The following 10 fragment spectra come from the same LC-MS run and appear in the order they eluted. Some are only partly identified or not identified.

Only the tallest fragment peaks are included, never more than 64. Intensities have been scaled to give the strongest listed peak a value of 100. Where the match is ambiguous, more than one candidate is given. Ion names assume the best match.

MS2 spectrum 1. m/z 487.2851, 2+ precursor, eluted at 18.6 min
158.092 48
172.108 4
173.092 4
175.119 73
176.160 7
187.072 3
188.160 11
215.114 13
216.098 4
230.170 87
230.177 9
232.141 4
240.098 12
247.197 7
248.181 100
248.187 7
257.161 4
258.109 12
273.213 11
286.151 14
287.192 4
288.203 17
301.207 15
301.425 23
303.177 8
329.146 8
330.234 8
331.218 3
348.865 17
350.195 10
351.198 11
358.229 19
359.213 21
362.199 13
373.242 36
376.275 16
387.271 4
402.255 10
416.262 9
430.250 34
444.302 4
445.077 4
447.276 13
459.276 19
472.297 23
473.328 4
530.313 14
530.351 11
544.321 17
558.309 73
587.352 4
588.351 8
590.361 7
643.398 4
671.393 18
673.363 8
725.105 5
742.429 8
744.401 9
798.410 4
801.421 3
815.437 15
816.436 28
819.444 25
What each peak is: 175.119: y1, 232.141: y2, 303.177: y3, 416.262: y4, 544.321: y5, 673.363: y6, 301.207: b1, 430.250: b2, 558.309: b3, 671.393: b4, 742.429: b5, 158.092: y1-17, 215.114: y2-17, 286.151: y3-17, 273.213: a1, 402.255: a2, 530.313: a3, 643.398: a4, 230.170: intact tag
Match: (tmt)-AEQIAGR
Match probability: 0.99
Mods: a TMT 6/10/11-plex tag on the N-terminus
Cleavages seen: 6 of 6
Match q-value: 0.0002
Neutral mass: 972.556 Da
Order not shown by the fragments: none

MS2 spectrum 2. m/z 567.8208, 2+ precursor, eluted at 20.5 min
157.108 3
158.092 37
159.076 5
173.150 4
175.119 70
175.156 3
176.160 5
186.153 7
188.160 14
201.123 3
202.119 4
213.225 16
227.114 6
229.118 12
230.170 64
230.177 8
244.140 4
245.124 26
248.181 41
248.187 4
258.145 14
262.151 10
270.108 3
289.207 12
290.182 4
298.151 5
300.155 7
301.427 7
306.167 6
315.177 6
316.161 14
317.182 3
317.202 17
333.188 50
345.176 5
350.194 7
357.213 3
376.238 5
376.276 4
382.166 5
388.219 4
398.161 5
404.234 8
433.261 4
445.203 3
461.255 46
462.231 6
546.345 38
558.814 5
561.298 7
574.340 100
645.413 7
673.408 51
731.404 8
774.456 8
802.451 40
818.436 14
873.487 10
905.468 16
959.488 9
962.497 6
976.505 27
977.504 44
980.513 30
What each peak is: 175.119: y1, 262.151: y2, 333.188: y3, 462.231: y4, 561.298: y5, 731.404: y7, 818.436: y8, 317.202: b1, 404.234: b2, 461.255: b3, 574.340: b4, 673.408: b5, 802.451: b6, 873.487: b7, 157.108: y1-18, 158.092: y1-17, 244.140: y2-18, 245.124: y2-17, 315.177: y3-18, 316.161: y3-17, 445.203: y4-17, 289.207: a1, 376.238: a2, 433.261: a3, 546.345: a4, 645.413: a5, 774.456: a6, 558.814: precursor-18(2+), 159.076: internal AS, 201.123: internal VE-28, 229.118: internal VE, 258.145: internal SGI, 300.155: internal VEA, 357.213: internal SGIV, 230.170: intact tag
Match: (tmt)-SSGIVEASR
Match probability: 0.99
Mods: a TMT 6/10/11-plex tag on the N-terminus
Cleavages seen: 8 of 8
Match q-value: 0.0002
Neutral mass: 1133.627 Da
Order not shown by the fragments: none

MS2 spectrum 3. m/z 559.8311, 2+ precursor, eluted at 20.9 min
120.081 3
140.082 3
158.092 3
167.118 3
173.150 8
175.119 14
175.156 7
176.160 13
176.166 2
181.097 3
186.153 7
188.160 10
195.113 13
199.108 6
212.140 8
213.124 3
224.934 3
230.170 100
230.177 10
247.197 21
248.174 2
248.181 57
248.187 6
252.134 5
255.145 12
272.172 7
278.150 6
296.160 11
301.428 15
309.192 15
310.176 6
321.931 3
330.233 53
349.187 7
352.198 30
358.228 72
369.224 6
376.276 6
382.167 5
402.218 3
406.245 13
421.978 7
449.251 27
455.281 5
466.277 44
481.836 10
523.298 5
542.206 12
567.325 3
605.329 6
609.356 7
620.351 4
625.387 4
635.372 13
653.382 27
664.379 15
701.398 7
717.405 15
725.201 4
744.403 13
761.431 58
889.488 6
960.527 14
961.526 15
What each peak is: 175.119: y1, 272.172: y2, 369.224: y3, 466.277: y4, 567.325: y5, 664.379: y6, 761.431: y7, 358.228: b1, 455.281: b2, 653.382: b4, 158.092: y1-17, 255.145: y2-17, 352.198: y3-17, 449.251: y4-17, 744.403: y7-17, 635.372: b4-18, 330.233: a1, 625.387: a4, 167.118: internal PP-28, 181.097: internal PT-18, 195.113: internal PP, 199.108: internal PT, 278.150: internal PPT-18, 296.160: internal PPT, 230.170: intact tag
Match: (tmt)-QPPTPPPR
Match probability: 0.99
Mods: a TMT 6/10/11-plex tag on the N-terminus
Cleavages seen: 7 of 7
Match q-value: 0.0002
Neutral mass: 1117.648 Da
Order not shown by the fragments: none

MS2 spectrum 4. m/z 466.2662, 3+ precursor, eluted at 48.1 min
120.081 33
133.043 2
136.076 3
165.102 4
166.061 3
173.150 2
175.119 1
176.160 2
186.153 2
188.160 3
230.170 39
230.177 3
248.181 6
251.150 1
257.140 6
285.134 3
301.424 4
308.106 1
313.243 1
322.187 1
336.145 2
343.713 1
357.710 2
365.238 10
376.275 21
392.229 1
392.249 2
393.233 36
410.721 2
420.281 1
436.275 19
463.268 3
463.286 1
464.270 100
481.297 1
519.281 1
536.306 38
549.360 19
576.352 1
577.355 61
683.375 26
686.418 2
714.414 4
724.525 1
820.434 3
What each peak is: 376.275: y1, 536.306: y2, 683.375: y3, 820.434: y4, 410.721: y4(2+), 393.233: b1, 464.270: b2, 577.355: b3, 714.414: b4, 357.710: b4(2+), 519.281: y2-17, 365.238: a1, 436.275: a2, 549.360: a3, 686.418: a4, 251.150: internal IH, 257.140: internal HF-28, 285.134: internal HF, 308.106: internal FC(cam), 322.187: internal AIH, 120.081: Imm-F, 133.043: Imm-C(cam), 136.076: Imm-Y, 230.170: intact tag
Match: (tmt)-YAIHFC(cam)K(tmt)
Match probability: 0.99
Mods: a TMT 6/10/11-plex tag on the N-terminus, carbamidomethylation on C6 and a TMT 6/10/11-plex tag on K7
Cleavages seen: 6 of 6
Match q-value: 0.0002
Neutral mass: 1395.777 Da
Order not shown by the fragments: none

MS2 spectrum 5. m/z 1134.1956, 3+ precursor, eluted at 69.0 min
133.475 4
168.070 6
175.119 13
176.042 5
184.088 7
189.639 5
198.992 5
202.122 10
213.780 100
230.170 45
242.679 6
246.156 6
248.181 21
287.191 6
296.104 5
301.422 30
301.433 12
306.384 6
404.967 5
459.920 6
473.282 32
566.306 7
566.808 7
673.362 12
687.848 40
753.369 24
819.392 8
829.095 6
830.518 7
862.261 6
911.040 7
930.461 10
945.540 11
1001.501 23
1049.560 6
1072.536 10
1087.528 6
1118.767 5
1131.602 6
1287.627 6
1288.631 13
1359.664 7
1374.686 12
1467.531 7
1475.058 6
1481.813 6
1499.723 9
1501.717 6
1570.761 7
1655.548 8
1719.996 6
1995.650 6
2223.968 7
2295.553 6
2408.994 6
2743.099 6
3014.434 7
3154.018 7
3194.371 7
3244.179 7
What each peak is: 175.119: y1, 246.156: y2, 473.282: y4, 673.362: y6, 930.461: y8, 1001.501: y9, 1072.536: y10, 1287.627: y12, 830.518: b3, 945.540: b4, 1131.602: b6, 566.306: b6(2+), 1374.686: b8, 687.848: b8(2+), 753.369: b9(2+), 230.170: intact tag, 566.808: b6(2+) 13C
Match: (tmt)-K(tmt)QDDADQDMMMAGM(ox)ASQAAQEAELNAR
Match probability: 0.45
Other possibilities: (tmt)-K(tmt)QDDADQDMMM(ox)AGMASQAAQEAELNAR, probability 0.30; (tmt)-K(tmt)QDDADQDMM(ox)MAGMASQAAQEAELNAR, probability 0.25
Neutral mass: 3399.565 Da

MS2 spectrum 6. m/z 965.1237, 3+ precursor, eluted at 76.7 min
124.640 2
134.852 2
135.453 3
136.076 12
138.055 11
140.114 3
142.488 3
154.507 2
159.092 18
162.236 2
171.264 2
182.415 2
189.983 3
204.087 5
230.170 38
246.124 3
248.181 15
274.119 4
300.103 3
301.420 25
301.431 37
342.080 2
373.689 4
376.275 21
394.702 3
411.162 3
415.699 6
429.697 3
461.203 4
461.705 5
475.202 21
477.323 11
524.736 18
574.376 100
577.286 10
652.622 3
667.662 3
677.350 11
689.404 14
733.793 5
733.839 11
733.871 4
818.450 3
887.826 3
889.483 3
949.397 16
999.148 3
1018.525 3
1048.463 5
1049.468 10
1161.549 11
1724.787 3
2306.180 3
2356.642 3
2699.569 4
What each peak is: 376.275: y1, 477.323: y2, 574.376: y3, 689.404: y4, 818.450: y5, 889.483: y6, 1018.525: y7, 577.286: b3, 949.397: b6-64, 1048.463: b7-64, 1161.549: b8-64, 136.076: Imm-Y, 159.092: Imm-W, 230.170: intact tag
Match: (tmt)-MSEM(ox)C(cam)EVLVYDSWEAEDPTK(tmt)
Match probability: 0.85
Mods: a TMT 6/10/11-plex tag on the N-terminus, oxidation on M4, carbamidomethylation on C5 and a TMT 6/10/11-plex tag on K20
Cleavages seen: 8 of 19
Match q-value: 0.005
Neutral mass: 2892.349 Da
Order not shown by the fragments: M1-E3, M4-W13

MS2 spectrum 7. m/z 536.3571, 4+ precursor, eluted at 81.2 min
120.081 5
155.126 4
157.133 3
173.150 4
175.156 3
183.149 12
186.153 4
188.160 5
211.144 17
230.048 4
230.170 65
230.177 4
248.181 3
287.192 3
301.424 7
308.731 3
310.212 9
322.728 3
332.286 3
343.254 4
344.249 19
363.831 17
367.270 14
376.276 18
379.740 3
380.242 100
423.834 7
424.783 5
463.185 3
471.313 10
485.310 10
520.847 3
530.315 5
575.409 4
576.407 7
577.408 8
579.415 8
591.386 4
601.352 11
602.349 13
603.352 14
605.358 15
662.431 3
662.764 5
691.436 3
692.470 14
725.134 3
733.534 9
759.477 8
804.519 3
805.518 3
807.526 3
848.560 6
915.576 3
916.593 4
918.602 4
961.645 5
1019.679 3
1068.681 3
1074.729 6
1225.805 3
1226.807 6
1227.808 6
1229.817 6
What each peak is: 376.276: y1, 733.534: y2, 367.270: y2(2+), 848.560: y3, 424.783: y3(2+), 961.645: y4, 1074.729: y5, 692.470: y8(2+), 287.192: b1, 322.728: b2(2+), 759.477: b3, 380.242: b3(2+), 485.310: b5(2+), 1068.681: b6, 591.386: b7(2+), 310.212: internal PLV, 230.170: intact tag
Match: (tmt)-GK(tmt)DPLVLLDK(tmt)K(tmt)
Match probability: 0.99
Mods: a TMT 6/10/11-plex tag on the N-terminus, a TMT 6/10/11-plex tag on K2, a TMT 6/10/11-plex tag on K10 and a TMT 6/10/11-plex tag on K11
Cleavages seen: 9 of 10
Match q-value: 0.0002
Neutral mass: 2141.399 Da
Order not shown by the fragments: P4-L5

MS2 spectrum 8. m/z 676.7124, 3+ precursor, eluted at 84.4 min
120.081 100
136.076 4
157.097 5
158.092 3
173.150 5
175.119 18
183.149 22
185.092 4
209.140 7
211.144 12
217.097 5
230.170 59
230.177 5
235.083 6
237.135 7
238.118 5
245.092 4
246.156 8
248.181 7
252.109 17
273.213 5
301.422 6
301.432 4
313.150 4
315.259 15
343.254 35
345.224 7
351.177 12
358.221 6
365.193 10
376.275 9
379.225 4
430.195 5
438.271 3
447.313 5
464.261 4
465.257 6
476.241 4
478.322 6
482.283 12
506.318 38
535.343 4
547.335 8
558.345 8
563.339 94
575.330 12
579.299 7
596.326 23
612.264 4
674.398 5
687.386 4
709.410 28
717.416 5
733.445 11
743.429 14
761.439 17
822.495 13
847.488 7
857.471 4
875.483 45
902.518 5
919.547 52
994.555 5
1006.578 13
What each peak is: 175.119: y1, 246.156: y2, 345.224: y3, 482.283: y4, 596.326: y5, 709.410: y6, 822.495: y7, 919.547: y8, 1006.578: y9, 343.254: b1, 506.318: b2, 563.339: b3, 761.439: b5, 875.483: b6, 158.092: y1-17, 465.257: y4-17, 579.299: y5-17, 902.518: y8-17, 743.429: b5-18, 857.471: b6-18, 315.259: a1, 478.322: a2, 535.343: a3, 733.445: a5, 847.488: a6, 157.097: internal SP-28, 183.149: internal PI-28, 185.092: internal SP, 209.140: internal HV-28, 211.144: internal PI, 237.135: internal HV, 252.109: internal NH, 313.150: internal PTN, 351.177: internal NHV, 365.193: internal INH, 438.271: internal PIIN, 464.261: internal INHV, 575.330: internal PIINH, 674.398: internal PIINHV, 120.081: Imm-F, 136.076: Imm-Y, 230.170: intact tag
Match: (tmt)-LYGPTNFSPIINHVAR
Match probability: 0.99
Mods: a TMT 6/10/11-plex tag on the N-terminus
Cleavages seen: 14 of 15
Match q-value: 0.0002
Neutral mass: 2027.115 Da
Order not shown by the fragments: P4-T5

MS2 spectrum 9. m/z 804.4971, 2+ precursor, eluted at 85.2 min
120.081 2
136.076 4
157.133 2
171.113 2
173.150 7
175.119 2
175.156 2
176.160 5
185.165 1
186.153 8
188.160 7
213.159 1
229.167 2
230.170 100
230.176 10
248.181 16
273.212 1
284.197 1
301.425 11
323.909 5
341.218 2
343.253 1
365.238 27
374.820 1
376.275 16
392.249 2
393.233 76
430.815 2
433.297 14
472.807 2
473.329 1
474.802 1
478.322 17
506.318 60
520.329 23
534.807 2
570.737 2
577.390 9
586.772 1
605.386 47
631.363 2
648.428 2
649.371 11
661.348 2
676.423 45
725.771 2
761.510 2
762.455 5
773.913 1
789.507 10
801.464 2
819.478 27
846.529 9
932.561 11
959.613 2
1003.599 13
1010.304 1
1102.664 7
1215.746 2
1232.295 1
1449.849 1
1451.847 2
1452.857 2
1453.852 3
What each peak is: 376.275: y1, 433.297: y2, 520.329: y3, 649.371: y4, 762.455: y5, 819.478: y6, 932.561: y7, 1003.599: y8, 1102.664: y9, 1215.746: y10, 393.233: b1, 506.318: b2, 605.386: b3, 676.423: b4, 789.507: b5, 846.529: b6, 959.613: b7, 631.363: y4-18, 801.464: y6-18, 365.238: a1, 478.322: a2, 577.390: a3, 648.428: a4, 761.510: a5, 171.113: internal VA, 185.165: internal IV-28, 213.159: internal IV, 284.197: internal IVA, 341.218: internal VAIG, 136.076: Imm-Y, 230.170: intact tag
Match: (tmt)-YIVAIGLESGK(tmt)
Match probability: 0.99
Mods: a TMT 6/10/11-plex tag on the N-terminus and a TMT 6/10/11-plex tag on K11
Cleavages seen: 10 of 10
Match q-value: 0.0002
Neutral mass: 1606.980 Da
Order not shown by the fragments: none

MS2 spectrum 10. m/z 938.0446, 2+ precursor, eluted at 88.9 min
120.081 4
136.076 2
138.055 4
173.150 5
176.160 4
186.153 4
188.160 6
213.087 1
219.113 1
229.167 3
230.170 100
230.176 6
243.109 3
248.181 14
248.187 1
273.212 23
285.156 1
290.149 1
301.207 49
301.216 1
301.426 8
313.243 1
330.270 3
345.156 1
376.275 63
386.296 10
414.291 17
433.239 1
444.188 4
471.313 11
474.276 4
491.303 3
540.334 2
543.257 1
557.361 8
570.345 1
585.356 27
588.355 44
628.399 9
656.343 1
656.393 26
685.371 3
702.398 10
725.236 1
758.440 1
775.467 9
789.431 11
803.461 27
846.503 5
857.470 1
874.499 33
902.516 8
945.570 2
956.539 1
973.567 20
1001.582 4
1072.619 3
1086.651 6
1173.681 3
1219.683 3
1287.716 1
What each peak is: 376.275: y1, 491.303: y2, 588.355: y3, 702.398: y4, 789.431: y5, 902.516: y6, 1001.582: y7, 1072.619: y8, 1219.683: y9, 301.207: b1, 414.291: b2, 471.313: b3, 585.356: b4, 656.393: b5, 803.461: b6, 874.499: b7, 973.567: b8, 1086.651: b9, 1173.681: b10, 1287.716: b11, 474.276: y2-17, 570.345: y3-18, 685.371: y4-17, 857.470: b7-17, 956.539: b8-17, 273.212: a1, 386.296: a2, 557.361: a4, 628.399: a5, 775.467: a6, 846.503: a7, 945.570: a8, 213.087: internal PD, 219.113: internal AF, 243.109: internal GNA, 285.156: internal IGN, 290.149: internal AFA, 120.081: Imm-F, 230.170: intact tag
Match: (tmt)-AIGNAFAVLSNPDK(tmt)
Match probability: 0.99
Mods: a TMT 6/10/11-plex tag on the N-terminus and a TMT 6/10/11-plex tag on K14
Cleavages seen: 13 of 13
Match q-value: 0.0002
Neutral mass: 1874.075 Da
Order not shown by the fragments: none

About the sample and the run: Source organism: Mus musculus. Experimental condition: run type: fraction series; material: hippocampus; time: 12 months of age; extract: RIPA-insoluble fraction (8 M urea, 2% SDS); tmt mix: wild type and N40K transgenic; fraction: 30. The proteins were cleaved with trypsin. Acquisition: HCD on Q Exactive HF.